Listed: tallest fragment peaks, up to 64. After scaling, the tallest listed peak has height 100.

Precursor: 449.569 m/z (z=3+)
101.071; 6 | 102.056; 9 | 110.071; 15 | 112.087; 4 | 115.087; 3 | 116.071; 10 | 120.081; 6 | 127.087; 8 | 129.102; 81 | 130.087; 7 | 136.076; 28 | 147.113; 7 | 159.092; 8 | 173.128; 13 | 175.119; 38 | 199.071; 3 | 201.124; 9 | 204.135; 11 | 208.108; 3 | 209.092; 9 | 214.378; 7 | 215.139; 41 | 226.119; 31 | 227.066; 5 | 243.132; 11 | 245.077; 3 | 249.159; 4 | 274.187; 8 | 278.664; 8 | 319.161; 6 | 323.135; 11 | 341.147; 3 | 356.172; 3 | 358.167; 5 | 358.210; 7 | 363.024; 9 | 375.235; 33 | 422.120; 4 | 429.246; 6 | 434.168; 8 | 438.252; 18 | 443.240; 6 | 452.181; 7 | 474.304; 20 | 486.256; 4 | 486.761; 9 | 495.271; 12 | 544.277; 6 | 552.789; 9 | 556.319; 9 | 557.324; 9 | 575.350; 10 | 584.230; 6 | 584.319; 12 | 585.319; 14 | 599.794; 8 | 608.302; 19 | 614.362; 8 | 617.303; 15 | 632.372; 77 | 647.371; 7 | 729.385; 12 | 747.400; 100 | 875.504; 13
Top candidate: IEDNKDGTVTVR [near certain, 99%]
Modified residues: none | Formula: C55H95N17O22 | Explained intensity: 58% | Backbone bonds with an ion: 11 of 11 | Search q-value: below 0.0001
Peak labels: 175.12 (y1), 274.19 (y2), 375.24 (y3), 474.30 (y4), 575.35 (y5), 632.37 (y6), 747.40 (y7), 875.50 (y8), 438.25 (y8++), 495.27 (y9++), 552.79 (y10++), 617.30 (y11++), 243.13 (b2), 358.21 (y3-NH3), 614.36 (y6-H2O), 729.39 (y7-H2O), 429.25 (y8-H2O++), 486.76 (y9-NH3++), 544.28 (y10-NH3++), 608.30 (y11-H2O++), 215.14 (a2), 173.13 (int. TV-CO), 201.12 (int. TV), 227.07 (int. ED-H2O), 245.08 (int. ED), 102.06 (Imm-E), 112.09 (Imm-R-NH3)

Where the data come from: This sample is of Dreissena polymorpha origin. Proteolytic enzyme: trypsin. Instrument used: Q Exactive.